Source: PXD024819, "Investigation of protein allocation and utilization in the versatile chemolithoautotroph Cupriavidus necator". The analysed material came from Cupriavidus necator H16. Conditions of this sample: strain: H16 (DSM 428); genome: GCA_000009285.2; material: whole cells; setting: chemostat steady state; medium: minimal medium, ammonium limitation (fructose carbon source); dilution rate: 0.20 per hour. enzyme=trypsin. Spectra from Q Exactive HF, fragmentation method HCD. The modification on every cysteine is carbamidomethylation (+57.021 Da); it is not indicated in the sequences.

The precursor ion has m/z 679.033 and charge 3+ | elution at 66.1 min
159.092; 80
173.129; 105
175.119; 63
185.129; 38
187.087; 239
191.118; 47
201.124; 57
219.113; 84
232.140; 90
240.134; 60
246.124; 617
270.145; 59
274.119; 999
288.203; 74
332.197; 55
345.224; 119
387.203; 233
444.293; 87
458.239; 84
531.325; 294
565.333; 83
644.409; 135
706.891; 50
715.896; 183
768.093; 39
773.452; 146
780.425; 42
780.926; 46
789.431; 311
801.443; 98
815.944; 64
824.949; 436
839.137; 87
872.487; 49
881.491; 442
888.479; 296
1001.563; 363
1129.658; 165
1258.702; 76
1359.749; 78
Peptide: SWLAFATEKLDELSVLGR
Assignment confidence: 0.99
Chemical formula: C93H147N23O28 | Monoisotopic mass: 2034.0786 Da | Protein match: 5-methyltetrahydropteroyltriglutamate--homocysteine methyltransferase (metE, Q0K0V6) | Position in protein: 342-359 | Species: Cupriavidus necator | Residues the ladder does not order: S1-W2
Marked peaks: 159.092 imm(W), 173.129 int LS-CO, 175.119 y1, 185.129 int LA, 191.118 int AF-CO, 201.124 int LS, 219.113 int AF, 232.140 y2, 246.124 a2, 274.119 b2, 332.197 int LAF, 345.224 y3, 387.203 b3, 444.293 y4, 458.239 b4, 531.325 y5, 565.333 y10 2+, 644.409 y6, 706.891 y13-H2O 2+, 715.896 y13 2+, 773.452 y7, 780.425 y14-H2O 2+, 780.926 y14-H2O 2+ iso1, 789.431 y14 2+, 815.944 y15-H2O 2+, 824.949 y15 2+, 872.487 y16-H2O 2+, 881.491 y16 2+, 888.479 y8, 1001.563 y9, 1129.658 y10, 1258.702 y11, 1359.749 y12